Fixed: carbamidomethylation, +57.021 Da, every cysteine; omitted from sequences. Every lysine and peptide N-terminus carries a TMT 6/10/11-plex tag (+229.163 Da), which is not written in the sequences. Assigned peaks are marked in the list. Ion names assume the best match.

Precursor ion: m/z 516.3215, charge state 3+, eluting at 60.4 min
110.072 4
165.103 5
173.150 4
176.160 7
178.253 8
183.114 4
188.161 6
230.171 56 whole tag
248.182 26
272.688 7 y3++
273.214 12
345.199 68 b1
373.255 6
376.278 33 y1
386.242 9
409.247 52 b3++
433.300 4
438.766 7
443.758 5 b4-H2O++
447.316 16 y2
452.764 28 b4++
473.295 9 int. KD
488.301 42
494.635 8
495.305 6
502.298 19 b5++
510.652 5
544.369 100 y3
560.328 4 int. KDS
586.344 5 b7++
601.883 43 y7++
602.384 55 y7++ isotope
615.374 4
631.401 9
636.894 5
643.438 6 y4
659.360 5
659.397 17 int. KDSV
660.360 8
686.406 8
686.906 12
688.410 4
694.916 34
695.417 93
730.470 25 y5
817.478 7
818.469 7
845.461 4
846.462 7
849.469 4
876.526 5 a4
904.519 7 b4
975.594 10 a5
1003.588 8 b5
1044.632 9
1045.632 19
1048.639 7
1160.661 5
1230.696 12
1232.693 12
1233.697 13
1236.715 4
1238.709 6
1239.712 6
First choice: N(+0.98)KDSVPAK, probability 99%
Modified residues: deamidation on N1 | Chemical formula: C60[13C]12H122N13[15N]3O20 | Error: +5.9 ppm | Matched intensity: 55% | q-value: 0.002 | Species: Desulfitobacterium hafniense | Order taken from the database: K2-D3

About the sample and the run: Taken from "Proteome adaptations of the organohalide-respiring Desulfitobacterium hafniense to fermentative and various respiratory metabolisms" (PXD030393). Species of origin: Desulfitobacterium hafniense DCB-2. Sample details: strain: DCB-2; material: cells; extract: OFF-Gel peptide fraction; fraction: 06. The peptides come from proteins digested with trypsin. Mass spectrometer Orbitrap Fusion Lumos, fragmentation HCD.